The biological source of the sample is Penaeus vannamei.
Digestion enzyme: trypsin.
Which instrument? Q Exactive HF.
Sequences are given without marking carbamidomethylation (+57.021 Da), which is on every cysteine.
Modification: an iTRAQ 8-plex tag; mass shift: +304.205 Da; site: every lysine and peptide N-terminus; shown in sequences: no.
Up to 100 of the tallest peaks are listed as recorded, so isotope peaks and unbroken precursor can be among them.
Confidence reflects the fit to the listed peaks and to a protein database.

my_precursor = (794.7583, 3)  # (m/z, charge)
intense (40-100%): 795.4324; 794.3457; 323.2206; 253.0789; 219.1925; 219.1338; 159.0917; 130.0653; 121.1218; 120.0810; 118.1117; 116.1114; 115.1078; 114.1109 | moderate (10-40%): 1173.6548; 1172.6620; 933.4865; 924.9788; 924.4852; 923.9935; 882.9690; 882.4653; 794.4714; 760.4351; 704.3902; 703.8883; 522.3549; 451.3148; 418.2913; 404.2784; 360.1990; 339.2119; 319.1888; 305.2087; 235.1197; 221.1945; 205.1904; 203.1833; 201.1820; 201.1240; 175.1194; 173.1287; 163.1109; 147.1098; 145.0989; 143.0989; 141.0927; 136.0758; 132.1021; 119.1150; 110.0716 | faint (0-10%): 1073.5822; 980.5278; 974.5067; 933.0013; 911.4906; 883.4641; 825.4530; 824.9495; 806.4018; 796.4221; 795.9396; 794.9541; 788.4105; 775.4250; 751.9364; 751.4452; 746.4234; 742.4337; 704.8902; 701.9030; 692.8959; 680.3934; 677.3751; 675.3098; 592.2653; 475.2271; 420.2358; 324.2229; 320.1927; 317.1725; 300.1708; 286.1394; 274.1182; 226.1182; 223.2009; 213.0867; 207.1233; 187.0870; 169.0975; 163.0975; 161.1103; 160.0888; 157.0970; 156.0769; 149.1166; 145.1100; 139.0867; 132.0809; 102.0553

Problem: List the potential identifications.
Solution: TSPGQLANVPHIEDTLWSI
Assignment confidence: 99%

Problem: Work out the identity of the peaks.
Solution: y1 at 132.1021; y2 at 219.1338; b5 at 775.4250; b8 at 1073.5822; b9 at 1172.6620; b11++ at 703.8883; b12++ at 760.4351; b13++ at 824.9495; b14++ at 882.4653; b15++ at 933.0013; y2-H2O at 201.1240; b15-H2O++ at 923.9935; b15-NH3++ at 924.4852; b16-H2O++ at 980.5278; immonium E at 102.0553; immonium H at 110.0716; immonium W at 159.0917; reporter at 114.1109; reporter at 115.1078; reporter at 116.1114; reporter at 118.1117; reporter at 119.1150; reporter at 121.1218; b11++ 13C at 704.3902; b11++ 13C2 at 704.8902; b13++ 13C at 825.4530; b14++ 13C at 882.9690; b14++ 13C2 at 883.4641; b15-NH3++ 13C at 924.9788

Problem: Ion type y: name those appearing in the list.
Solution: y1 and y2.

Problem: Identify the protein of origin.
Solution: Hemolymph clottable protein (C7M84_016267, A0A423SNP0), residues 176 to 194 (not unique: other genes encoding it, 2).

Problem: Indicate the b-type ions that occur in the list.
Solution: b5, b8, b9, b11, b12, b13, b14 and b15.

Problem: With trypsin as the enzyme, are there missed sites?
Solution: Zero missed sites.